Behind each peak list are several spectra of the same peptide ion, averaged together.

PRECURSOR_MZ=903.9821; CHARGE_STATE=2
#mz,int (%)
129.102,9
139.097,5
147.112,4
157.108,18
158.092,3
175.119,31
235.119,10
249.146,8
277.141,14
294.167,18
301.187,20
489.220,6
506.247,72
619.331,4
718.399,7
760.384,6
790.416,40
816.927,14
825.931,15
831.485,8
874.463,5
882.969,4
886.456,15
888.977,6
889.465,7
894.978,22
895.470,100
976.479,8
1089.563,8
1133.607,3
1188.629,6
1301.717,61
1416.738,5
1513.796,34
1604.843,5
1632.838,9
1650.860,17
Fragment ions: 895.470 = p-NH3++, 506.247 = b4, 1301.717 = y12, 1513.796 = y14, 175.119 = y1, 894.978 = p-H2O++, 157.108 = y1-H2O, 294.167 = b2, 1650.860 = y15, 825.931 = y15++, 816.927 = b15++, 277.141 = b2-NH3, 235.119 = int(HP), 1632.838 = b15, 831.485 = b7, 1089.563 = y10, 976.479 = y9, 718.399 = b6, 489.220 = b4-NH3, 760.384 = b14++, 1188.629 = y11, 1416.738 = y13, 1604.843 = a15, 619.331 = b5, 1133.607 = b10, 158.092 = y1-NH3
Sequence: RHPDLVISSQGSNQLR
Probability correct: 0.99
Modifications: none
Formula: C75H127N27O25
Monoisotopic mass: 1805.9496 Da
Share of listed intensity explained: 80%
Backbone bonds with an ion: 10 of 15
Order not shown by the fragments: S8-Q10, G11-Q14

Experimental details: Taxon: Escherichia coli. For these spectra the fragmentation method was HCD.